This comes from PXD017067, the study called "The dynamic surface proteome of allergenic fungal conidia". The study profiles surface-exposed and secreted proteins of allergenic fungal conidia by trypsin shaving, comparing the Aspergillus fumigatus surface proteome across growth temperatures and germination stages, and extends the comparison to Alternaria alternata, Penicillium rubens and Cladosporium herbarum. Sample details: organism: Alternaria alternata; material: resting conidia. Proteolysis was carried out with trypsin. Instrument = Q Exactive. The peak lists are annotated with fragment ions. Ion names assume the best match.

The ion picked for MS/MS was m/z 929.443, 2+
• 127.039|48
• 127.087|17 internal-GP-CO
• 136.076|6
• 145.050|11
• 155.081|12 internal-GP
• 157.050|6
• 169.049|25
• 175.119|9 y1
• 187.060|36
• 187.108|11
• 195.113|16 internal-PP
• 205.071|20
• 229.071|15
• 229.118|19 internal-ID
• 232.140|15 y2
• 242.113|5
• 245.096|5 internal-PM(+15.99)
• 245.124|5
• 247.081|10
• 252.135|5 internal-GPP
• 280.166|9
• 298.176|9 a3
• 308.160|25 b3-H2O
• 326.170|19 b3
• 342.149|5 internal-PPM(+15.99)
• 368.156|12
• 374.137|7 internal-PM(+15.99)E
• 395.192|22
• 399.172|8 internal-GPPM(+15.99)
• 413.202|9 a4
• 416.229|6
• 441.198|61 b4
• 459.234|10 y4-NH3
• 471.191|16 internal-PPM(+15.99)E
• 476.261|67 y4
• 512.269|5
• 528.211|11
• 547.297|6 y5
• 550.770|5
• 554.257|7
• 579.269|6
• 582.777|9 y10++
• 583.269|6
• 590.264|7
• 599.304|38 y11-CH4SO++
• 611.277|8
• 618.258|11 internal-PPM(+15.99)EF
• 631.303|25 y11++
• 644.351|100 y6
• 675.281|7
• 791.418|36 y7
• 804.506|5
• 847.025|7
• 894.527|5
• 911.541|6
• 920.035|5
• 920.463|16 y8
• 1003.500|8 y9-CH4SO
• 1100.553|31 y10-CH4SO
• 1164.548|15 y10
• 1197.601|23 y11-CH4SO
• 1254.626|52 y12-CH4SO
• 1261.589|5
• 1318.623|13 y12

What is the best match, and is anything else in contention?
(-17.03)-QTIDVGPPM(+15.99)EFPAPFGR
Est. probability: 0.99
Alternatives: -